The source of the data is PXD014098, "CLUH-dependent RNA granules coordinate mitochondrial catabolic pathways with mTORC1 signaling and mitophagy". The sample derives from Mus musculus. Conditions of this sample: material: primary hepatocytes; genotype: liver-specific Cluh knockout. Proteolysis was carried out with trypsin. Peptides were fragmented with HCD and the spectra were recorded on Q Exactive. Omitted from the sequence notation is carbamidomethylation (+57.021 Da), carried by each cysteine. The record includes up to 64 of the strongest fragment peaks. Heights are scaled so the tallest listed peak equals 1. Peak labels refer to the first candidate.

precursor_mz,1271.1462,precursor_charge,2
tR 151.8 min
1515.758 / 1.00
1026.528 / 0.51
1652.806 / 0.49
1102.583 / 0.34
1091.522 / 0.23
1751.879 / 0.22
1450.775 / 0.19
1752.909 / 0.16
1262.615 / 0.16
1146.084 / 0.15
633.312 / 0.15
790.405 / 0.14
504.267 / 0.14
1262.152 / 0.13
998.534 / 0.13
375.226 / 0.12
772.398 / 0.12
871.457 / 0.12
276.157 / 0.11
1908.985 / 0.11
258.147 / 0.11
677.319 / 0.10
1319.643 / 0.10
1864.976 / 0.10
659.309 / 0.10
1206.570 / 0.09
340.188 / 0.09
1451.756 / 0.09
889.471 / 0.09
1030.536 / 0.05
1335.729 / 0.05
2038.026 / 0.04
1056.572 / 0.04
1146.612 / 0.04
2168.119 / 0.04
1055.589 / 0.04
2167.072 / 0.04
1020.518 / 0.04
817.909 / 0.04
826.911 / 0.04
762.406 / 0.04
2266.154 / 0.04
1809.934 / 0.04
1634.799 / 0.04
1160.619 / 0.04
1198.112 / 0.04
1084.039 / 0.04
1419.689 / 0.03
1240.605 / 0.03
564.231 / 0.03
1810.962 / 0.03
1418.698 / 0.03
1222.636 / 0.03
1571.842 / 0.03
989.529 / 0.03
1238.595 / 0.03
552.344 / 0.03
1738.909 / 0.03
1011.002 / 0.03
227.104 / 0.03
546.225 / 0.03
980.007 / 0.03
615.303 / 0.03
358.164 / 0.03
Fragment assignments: 276.157 = y2 | 375.226 = y3 | 504.267 = y4 | 633.312 = y5 | 1091.522 = y10 | 1206.570 = y11 | 1319.643 = y12 | 1418.698 = y13 | 1515.758 = y14 | 1652.806 = y15 | 826.911 = y15++ | 1751.879 = y16 | 1864.976 = y17 | 989.529 = y18++ | 1102.583 = y20++ | 1146.084 = y21++ | 564.231 = b5 | 677.319 = b6 | 790.405 = b7 | 889.471 = b8 | 1026.528 = b9 | 1222.636 = b11 | 1335.729 = b12 | 1450.775 = b13 | 1809.934 = b17 | 1908.985 = b18 | 2038.026 = b19 | 2167.072 = b20 | 1084.039 = b20++ | 2266.154 = b21 | 258.147 = y2-H2O | 615.303 = y5-H2O | 1634.799 = y15-H2O | 817.909 = y15-H2O++ | 546.225 = b5-H2O | 659.309 = b6-H2O | 772.398 = b7-H2O | 871.457 = b8-H2O | 1011.002 = b19-NH3++ | 762.406 = a7 | 998.534 = a9 | 1262.152 = prec-H2O++ | 1262.615 = prec-NH3++ | 227.104 = int(PE) | 340.188 = int(PEL) | 358.164 = int(VEE) | 552.344 = int(PELIV) | 1419.689 = y13 13C
Top hit: SYSPELIVHPVLDSSNAVEEVEK 99%
Elemental formula: C112H177N27O40
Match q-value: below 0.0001
Protein match: ATP-dependent (S)-NAD(P)H-hydrate dehydratase (Naxd, Q9CZ42)
Location: 114-136
Taxon: Mus musculus
Measured neutral mass: 2540.278 Da